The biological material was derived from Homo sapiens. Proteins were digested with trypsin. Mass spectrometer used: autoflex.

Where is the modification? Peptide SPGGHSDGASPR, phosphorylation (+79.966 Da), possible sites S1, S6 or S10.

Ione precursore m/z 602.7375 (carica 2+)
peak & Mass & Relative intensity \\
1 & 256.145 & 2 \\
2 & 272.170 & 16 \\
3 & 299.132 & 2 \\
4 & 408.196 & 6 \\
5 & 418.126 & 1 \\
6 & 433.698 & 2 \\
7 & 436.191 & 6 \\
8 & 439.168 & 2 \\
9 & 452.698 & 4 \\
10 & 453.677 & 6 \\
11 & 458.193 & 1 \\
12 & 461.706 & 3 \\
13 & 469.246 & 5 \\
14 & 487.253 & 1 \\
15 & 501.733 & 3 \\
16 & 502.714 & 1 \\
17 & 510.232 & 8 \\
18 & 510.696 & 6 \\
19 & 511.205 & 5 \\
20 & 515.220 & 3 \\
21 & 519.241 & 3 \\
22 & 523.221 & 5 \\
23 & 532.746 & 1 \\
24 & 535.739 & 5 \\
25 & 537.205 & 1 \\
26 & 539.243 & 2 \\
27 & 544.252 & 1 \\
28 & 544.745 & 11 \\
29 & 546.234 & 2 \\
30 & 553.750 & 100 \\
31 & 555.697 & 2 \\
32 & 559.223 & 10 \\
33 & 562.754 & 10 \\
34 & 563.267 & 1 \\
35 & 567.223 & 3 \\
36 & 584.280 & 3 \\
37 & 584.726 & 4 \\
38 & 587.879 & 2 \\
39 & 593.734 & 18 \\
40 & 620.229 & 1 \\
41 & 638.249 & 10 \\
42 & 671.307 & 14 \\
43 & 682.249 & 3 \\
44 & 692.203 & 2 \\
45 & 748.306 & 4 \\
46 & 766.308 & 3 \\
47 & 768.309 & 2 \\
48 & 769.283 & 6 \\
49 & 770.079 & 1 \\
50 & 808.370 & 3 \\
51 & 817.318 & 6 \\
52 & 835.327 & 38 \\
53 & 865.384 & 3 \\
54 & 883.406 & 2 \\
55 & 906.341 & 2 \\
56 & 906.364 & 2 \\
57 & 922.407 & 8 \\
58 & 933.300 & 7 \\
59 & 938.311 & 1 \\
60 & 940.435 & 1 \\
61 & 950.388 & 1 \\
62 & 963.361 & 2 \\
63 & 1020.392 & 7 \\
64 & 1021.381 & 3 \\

The evidence from b6 at 523.221, b7 at 638.249 and y6 at 682.249 fits S10 and not S6. y11^2 at 559.223, b7 at 638.249 and y10 at 1020.392: consistent with S10, not with S1. Site = S10; peptide = SPGGHSDGAS[+79.9663]PR.

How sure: 0.99
Peak identities:
272.17  y2
299.13  b4
408.20  a5
436.19  b5
439.17  y3
453.68  y8^2
461.71  y10-H3PO4^2
469.25  y5-H3PO4
510.23  y11-H3PO4^2
510.70  y10^2
523.22  b6
553.75  precursor-H3PO4^2
559.22  y11^2
567.22  y5
584.28  y6-H3PO4
593.73  precursor-H2O^2
638.25  b7
671.31  y7-H3PO4
682.25  y6
766.31  b9
769.28  y7
808.37  y8-H3PO4
835.33  b10-H3PO4
865.38  y9-H3PO4
906.34  y8
922.41  y10-H3PO4
933.30  b10
963.36  y9
1020.39  y10